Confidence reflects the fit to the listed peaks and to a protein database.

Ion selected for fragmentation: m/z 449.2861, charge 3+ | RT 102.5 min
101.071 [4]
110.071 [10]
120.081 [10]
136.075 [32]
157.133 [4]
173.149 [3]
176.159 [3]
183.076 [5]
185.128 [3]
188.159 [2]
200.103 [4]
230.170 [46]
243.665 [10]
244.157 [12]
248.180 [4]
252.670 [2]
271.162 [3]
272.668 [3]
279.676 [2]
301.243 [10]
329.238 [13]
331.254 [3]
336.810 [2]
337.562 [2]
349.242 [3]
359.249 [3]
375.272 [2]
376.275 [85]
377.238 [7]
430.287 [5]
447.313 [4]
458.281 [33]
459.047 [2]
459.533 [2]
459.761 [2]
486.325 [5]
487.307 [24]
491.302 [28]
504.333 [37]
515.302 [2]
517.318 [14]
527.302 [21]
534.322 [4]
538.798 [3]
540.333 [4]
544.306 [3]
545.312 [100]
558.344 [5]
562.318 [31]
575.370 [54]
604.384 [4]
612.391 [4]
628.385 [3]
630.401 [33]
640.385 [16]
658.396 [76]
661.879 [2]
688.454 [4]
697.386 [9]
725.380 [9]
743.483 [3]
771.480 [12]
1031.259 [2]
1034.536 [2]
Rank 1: [+229.1629]-VESLIAQK[+229.1629] - confident, 99%
Cleavages seen: 7 of 7; Source protein: Laminin subunit beta-1 (Lamb1, P02469); Neutral mass: 1344.836 Da
Explained peaks:
immonium Q	101.071
int. IA-CO	157.133
int. IA	185.128
int. AQ	200.103
cleaved tag	230.170
y2-NH3^2	244.157
y2^2	252.670
y3-NH3^2	279.676
a1	301.243
b1	329.238
y1-NH3	359.249
y1	376.275
a2	430.287
b2	458.281
y2-H2O	486.325
y2-NH3	487.307
y2	504.333
a3	517.318
b3-H2O	527.302
b3	545.312
y3-NH3	558.344
y3	575.370
a4	630.401
b4-H2O	640.385
b4	658.396
y4	688.454
a5	743.483
b5	771.480

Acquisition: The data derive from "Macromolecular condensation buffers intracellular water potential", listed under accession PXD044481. The analysed material came from Mus musculus. Sample conditions: material: primary lung fibroblasts; tmt channels: control, hypoosmotic, hyperosmotic, low temperature, high temperature (duplicates) mixed in one run. The protease used was trypsin. MS instrument: Q Exactive | fragmentation: HCD.